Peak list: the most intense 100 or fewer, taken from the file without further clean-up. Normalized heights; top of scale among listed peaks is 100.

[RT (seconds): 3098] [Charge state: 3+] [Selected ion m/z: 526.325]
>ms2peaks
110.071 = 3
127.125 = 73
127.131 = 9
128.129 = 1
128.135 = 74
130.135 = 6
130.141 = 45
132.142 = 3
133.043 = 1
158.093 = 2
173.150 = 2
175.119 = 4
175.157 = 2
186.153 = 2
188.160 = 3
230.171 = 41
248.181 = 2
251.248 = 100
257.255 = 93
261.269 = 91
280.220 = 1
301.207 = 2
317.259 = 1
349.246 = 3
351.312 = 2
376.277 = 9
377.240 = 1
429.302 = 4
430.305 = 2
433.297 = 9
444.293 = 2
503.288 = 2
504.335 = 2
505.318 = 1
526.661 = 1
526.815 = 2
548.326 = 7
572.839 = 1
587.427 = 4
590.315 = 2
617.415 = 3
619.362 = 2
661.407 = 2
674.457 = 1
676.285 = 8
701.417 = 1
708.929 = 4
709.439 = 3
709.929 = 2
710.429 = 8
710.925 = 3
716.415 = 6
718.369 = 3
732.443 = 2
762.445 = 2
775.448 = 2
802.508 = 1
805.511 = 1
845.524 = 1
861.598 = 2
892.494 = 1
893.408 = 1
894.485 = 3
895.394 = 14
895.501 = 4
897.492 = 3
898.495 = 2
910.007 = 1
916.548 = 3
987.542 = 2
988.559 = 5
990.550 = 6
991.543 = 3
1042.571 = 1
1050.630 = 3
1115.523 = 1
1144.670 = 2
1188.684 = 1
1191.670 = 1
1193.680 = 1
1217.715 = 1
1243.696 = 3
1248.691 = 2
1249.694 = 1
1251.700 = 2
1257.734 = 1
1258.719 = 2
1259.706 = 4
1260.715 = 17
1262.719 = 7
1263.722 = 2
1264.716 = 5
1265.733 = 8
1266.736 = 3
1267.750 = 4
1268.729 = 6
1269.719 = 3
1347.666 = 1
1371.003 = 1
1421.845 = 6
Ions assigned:
376.277  y1 +K[+229.1629]
433.297  y2 +G
548.326  y3 +D
661.407  y4 +L
775.448  y5 +N
990.550  y7 +SQ
587.427  b1 +[+229.1629]-K[+229.1629]
674.457  b2 +S
802.508  b3 +Q
916.548  b4 +N
1144.670  b6 +LD
572.839  b6^2
230.171  intact tag
127.125  reporter
127.131  reporter
128.129  reporter
128.135  reporter
130.135  reporter
130.141  reporter
Candidate: [+229.1629]-K[+229.1629]SQNLDGK[+229.1629]
Chance of being right: 90%
Modified residues: a TMT 6/10/11-plex tag on the N-terminus, a TMT 6/10/11-plex tag on K1 and a TMT 6/10/11-plex tag on K8; Formula: C60[13C]12H124N15[15N]3O20; Explained intensity: 37%; Backbone bonds with an ion: 7 of 7; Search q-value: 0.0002; Protein: Dynein heavy chain, axonemal (MGAL_10B002920, A0A8B6BVQ6); Observed mass: 1575.953 Da

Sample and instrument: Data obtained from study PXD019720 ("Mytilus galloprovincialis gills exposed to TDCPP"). The sample derives from Mytilus galloprovincialis. Digestion was done with trypsin. The measurements were made on LTQ Orbitrap Elite.